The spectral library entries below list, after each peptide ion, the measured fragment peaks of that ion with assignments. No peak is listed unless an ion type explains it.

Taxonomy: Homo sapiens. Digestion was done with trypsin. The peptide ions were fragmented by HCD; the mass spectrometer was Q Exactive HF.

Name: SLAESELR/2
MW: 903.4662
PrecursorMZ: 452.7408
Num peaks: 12
102.0550 139 immonium E
112.0867 137 immonium R-NH3
158.0925 301 y1-NH3
159.0978 79 y1-NH3 isotope
173.1288 957 a2
175.1193 999 y1
201.1238 572 b2
288.2016 142 y2
417.2390 91 y3
504.2730 222 y4
633.3177 134 y5
704.3555 606 y6
Assignment confidence: 0.99

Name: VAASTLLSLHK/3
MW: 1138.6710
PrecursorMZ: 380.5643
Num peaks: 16
110.0717 999 immonium H
129.1025 632 y1-H2O
130.0865 327 y1-NH3
143.1184 608 a2
147.1132 653 y1
171.1126 404 b2
266.1620 181 y2-H2O
267.1503 108 y2-NH3
284.1716 451 y2
338.1810 172 SLH internal
397.2526 143 y3
484.2894 538 y4
597.3737 647 y5
710.4582 314 y6
811.5017 184 y7
898.5323 222 y8
Assignment confidence: 0.99